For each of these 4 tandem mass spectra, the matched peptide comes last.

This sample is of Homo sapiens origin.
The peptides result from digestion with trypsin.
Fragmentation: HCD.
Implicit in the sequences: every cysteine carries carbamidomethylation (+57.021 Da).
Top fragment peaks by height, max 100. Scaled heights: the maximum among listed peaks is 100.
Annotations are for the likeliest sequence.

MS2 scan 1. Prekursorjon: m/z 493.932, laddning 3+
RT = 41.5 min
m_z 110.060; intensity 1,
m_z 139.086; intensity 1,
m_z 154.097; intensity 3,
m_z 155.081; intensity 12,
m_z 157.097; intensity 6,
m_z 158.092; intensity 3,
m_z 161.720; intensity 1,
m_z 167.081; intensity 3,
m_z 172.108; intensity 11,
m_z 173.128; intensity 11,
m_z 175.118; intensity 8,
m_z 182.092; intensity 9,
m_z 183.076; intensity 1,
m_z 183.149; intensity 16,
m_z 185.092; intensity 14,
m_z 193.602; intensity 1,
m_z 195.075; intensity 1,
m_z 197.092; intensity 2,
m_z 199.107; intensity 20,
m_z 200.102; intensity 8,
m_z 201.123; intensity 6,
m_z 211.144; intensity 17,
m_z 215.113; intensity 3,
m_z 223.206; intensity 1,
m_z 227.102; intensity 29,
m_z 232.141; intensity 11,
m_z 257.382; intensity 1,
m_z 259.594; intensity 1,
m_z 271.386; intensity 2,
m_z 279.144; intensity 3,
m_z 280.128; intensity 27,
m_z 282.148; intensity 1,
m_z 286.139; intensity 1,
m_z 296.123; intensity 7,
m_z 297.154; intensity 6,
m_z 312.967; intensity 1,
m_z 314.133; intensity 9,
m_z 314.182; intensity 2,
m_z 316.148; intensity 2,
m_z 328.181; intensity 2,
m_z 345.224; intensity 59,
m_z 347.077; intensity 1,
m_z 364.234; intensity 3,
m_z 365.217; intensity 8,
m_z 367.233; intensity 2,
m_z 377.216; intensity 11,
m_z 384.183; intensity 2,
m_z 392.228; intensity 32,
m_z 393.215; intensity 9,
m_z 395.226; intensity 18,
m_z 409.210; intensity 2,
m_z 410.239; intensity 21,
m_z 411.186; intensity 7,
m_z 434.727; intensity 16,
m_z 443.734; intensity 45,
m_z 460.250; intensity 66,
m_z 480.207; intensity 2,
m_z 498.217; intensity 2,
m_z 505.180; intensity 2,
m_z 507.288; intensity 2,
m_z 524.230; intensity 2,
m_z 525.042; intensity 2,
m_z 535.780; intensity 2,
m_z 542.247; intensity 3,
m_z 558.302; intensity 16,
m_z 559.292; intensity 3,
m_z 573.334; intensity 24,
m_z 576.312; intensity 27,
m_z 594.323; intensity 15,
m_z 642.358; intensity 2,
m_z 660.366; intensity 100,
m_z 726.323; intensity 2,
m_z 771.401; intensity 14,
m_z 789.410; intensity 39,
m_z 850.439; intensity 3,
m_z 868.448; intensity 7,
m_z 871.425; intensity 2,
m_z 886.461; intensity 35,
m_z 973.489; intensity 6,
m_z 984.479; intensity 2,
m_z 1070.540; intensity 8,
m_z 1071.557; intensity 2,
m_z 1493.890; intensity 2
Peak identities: 175.118 -> y1 +R | 232.141 -> y2 +G | 345.224 -> y3 +L | 460.250 -> y4 +D | 573.334 -> y5 +L | 660.366 -> y6 +S | 789.410 -> y7 +E | 886.461 -> y8 +P | 443.734 -> y8^2+ | 973.489 -> y9 +S | 1070.540 -> y10 +P | 535.780 -> y10^2+ | 200.102 -> b2 +QA | 297.154 -> b3 +P | 410.239 -> b4 +L | 507.288 -> b5 +P | 594.323 -> b6 +S | 158.092 -> y1-17 | 215.113 -> y2-17 | 642.358 -> y6-18 | 771.401 -> y7-18 | 868.448 -> y8-18 | 434.727 -> y8-18^2+ | 182.092 -> b2-18 | 183.076 -> b2-17 | 279.144 -> b3-18 | 280.128 -> b3-17 | 392.228 -> b4-18 | 393.215 -> b4-17 | 576.312 -> b6-18 | 172.108 -> a2 | 157.097 -> int. PS-28 | 167.081 -> int. PS-18 | 173.128 -> int. SL-28 | 183.149 -> int. PL-28 | 185.092 -> int. PS | 199.107 -> int. PE-28 | 201.123 -> int. SL | 211.144 -> int. PL | 227.102 -> int. PE | 286.139 -> int. DLG | 296.123 -> int. SPE-18 | 314.133 -> int. SPE | 316.148 -> int. SLD | 395.226 -> int. PLPS | 411.186 -> int. PSPE | 498.217 -> int. PSPES | 542.247 -> int. PESLD
What it could be:
1) QAPLPSPESLDLGR	secure

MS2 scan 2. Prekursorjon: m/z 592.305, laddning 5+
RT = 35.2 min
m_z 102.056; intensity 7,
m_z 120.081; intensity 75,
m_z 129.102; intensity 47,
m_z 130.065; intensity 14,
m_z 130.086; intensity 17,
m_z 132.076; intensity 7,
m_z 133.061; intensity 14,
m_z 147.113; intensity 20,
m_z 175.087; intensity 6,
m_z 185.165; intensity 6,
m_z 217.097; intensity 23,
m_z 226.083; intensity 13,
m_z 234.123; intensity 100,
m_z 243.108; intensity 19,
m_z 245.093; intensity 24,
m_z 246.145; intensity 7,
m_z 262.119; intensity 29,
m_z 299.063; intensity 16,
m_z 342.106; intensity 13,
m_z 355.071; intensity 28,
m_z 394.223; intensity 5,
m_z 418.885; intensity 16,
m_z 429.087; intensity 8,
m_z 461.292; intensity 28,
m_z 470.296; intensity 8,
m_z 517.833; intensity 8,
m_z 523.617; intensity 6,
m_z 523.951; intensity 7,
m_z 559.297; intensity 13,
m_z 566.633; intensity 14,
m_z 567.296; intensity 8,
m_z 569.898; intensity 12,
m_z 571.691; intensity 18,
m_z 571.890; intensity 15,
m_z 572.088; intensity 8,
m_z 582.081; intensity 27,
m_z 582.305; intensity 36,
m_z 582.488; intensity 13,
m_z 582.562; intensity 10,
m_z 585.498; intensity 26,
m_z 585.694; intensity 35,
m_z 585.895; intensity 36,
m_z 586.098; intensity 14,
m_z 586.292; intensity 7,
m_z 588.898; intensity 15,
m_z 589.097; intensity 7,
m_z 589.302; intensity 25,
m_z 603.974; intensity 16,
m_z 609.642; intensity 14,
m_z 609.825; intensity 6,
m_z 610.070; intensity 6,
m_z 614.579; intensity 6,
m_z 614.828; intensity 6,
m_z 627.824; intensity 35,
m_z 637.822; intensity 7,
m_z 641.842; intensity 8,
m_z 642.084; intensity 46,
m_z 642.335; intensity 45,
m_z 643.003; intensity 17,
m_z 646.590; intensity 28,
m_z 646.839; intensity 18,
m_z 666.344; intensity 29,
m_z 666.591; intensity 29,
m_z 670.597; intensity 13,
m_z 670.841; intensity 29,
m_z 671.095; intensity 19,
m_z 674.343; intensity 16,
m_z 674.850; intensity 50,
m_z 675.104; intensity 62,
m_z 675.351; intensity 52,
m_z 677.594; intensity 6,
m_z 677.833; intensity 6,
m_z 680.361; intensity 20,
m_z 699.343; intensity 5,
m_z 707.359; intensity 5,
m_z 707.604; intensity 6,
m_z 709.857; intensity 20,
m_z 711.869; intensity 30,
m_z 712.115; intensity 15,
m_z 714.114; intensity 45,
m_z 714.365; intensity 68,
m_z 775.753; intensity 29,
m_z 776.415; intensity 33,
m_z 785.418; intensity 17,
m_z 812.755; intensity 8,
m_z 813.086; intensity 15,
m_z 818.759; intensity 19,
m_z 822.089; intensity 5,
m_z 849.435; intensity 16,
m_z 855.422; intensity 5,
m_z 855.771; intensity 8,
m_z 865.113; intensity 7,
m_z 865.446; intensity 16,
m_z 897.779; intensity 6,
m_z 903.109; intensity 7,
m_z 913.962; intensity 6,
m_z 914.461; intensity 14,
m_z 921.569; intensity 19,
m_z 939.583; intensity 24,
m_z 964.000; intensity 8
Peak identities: 147.113 -> y1 +K | 674.343 -> y6 | 394.223 -> y7^2+ +L | 559.297 -> y10^2+ +SDK | 627.824 -> y11^2+ +H | 418.885 -> y11^3+ | 523.617 -> y14^3+ +SVK | 849.435 -> y15^2+ +E | 566.633 -> y15^3+ | 913.962 -> y16^2+ +E | 609.642 -> y16^3+ | 680.361 -> y18^3+ +LV | 775.753 -> y21^3+ +GTK | 818.759 -> y22^3+ +E | 262.119 -> b2 +NF | 129.102 -> y1-18 | 130.086 -> y1-17 | 776.415 -> y14-17^2+ | 245.093 -> b2-17 | 234.123 -> a2 | 588.898 -> precursor-17^5+ | 470.296 -> int. KLVE | 102.056 -> immonium E | 120.081 -> immonium F | 523.951 -> y14^3+ isotope | 589.097 -> precursor-17^5+ isotope
What it could be:
1) NFNQEGTKLVEESVKHSDKLNGNLEK	probable

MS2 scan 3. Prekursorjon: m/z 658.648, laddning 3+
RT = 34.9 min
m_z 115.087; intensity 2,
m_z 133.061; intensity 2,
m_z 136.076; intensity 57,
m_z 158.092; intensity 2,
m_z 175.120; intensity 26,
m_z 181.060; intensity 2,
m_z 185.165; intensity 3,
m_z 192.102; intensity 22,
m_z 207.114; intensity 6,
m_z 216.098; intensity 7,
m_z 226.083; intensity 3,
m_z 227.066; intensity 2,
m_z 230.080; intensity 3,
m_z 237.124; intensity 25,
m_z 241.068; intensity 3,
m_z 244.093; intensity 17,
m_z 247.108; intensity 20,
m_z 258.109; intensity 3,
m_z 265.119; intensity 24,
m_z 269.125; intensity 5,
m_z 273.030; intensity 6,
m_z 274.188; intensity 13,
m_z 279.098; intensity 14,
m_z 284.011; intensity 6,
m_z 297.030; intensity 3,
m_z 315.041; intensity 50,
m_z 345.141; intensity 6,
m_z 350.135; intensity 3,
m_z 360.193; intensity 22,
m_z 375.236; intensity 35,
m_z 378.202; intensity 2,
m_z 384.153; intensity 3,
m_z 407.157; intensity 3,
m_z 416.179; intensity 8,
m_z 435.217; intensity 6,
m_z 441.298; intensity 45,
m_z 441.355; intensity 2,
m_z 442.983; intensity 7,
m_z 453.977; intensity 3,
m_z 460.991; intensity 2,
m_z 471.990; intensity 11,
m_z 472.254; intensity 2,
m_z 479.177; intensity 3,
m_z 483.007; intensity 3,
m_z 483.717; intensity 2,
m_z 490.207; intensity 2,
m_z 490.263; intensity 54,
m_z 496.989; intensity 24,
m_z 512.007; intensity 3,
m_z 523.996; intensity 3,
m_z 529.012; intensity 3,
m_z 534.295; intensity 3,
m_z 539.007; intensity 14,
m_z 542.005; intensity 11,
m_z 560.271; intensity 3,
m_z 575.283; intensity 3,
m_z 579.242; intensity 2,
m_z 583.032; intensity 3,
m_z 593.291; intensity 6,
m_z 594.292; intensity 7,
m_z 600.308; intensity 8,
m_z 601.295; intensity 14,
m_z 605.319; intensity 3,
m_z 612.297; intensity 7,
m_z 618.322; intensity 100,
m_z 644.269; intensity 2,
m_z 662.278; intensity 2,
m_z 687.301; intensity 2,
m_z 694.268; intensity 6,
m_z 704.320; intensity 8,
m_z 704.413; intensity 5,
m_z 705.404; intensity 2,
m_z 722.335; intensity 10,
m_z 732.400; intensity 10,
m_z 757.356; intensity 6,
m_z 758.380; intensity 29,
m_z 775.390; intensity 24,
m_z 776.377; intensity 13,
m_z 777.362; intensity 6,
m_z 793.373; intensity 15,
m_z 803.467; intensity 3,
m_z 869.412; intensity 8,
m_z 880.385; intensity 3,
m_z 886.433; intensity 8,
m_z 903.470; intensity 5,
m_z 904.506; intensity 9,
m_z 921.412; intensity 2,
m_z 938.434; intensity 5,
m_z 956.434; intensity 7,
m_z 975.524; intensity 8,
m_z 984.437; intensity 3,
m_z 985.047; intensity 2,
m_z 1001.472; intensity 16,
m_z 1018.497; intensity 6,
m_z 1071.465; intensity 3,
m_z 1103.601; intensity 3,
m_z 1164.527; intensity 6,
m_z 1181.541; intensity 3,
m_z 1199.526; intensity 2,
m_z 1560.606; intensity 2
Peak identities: 175.120 -> y1 +R | 274.188 -> y2 +V | 375.236 -> y3 +T | 490.263 -> y4 +D | 618.322 -> y5 +Q | 903.470 -> y7 +QR[Deamidated] | 1018.497 -> y8 +D | 265.119 -> b2 +YT | 378.202 -> b3 +I | 593.291 -> b5 +SQ | 722.335 -> b6 +E | 793.373 -> b7 +A | 956.434 -> b8 +Y | 1071.465 -> b9 +D | 1199.526 -> b10 +Q | 158.092 -> y1-17 | 472.254 -> y4-18 | 600.308 -> y5-18 | 601.295 -> y5-17 | 758.380 -> y6-17 | 886.433 -> y7-17 | 1001.472 -> y8-17 | 1164.527 -> y9-17 | 247.108 -> b2-18 | 360.193 -> b3-18 | 575.283 -> b5-18 | 704.320 -> b6-18 | 938.434 -> b8-18 | 237.124 -> a2 | 216.098 -> int. SQ | 244.093 -> int. DQ | 258.109 -> int. QE | 279.098 -> int. YD | 345.141 -> int. SQE | 350.135 -> int. AYD | 407.157 -> int. YDQ | 416.179 -> int. SQEA | 479.177 -> int. EAYD | 136.076 -> immonium Y
What it could be:
1) YTISQEAYDQR[Deamidated]QDTVR	secure

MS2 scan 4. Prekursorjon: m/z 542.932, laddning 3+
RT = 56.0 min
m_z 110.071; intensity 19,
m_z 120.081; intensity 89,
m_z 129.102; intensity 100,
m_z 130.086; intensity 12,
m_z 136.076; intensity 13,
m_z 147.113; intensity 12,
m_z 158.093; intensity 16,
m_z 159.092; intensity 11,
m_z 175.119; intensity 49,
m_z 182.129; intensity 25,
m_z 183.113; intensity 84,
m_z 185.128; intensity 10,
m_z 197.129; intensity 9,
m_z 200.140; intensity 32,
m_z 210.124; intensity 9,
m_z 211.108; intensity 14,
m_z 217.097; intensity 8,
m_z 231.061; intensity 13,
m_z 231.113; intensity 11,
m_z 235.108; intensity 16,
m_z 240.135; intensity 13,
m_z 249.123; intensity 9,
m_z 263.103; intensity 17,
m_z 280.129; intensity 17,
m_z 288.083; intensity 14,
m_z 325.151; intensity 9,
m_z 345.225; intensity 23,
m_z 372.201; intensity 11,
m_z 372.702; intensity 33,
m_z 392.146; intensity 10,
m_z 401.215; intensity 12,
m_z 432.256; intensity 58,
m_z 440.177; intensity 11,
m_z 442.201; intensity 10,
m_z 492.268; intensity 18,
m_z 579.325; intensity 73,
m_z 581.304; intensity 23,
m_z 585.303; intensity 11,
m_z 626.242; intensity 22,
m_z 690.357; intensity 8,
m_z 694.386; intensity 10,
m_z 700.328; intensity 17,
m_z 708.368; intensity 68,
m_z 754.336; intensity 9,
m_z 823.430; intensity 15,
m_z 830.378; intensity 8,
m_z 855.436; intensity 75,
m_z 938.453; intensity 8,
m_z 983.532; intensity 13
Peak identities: 175.119 -> y1 +R | 345.225 -> y3 +GL | 432.256 -> y4 +S | 579.325 -> y5 +F | 708.368 -> y6 +E | 855.436 -> y7 +F | 983.532 -> y8 +K | 492.268 -> y8^2+ | 585.303 -> y10^2+ +GE | 700.328 -> y12^2+ +DN[Deamidated] | 158.093 -> y1-17 | 690.357 -> y6-18 | 210.124 -> b2-18 | 211.108 -> b2-17 | 325.151 -> b3-18 | 440.177 -> b4-18 | 626.242 -> b6-18 | 754.336 -> b7-18 | 200.140 -> a2 | 217.097 -> int. FS-18 | 231.061 -> int. DN[Deamidated] | 235.108 -> int. FS | 288.083 -> int. DN[Deamidated]G | 120.081 -> immonium F
What it could be:
1) QVDN[Deamidated]GEKFEFSGLR	secure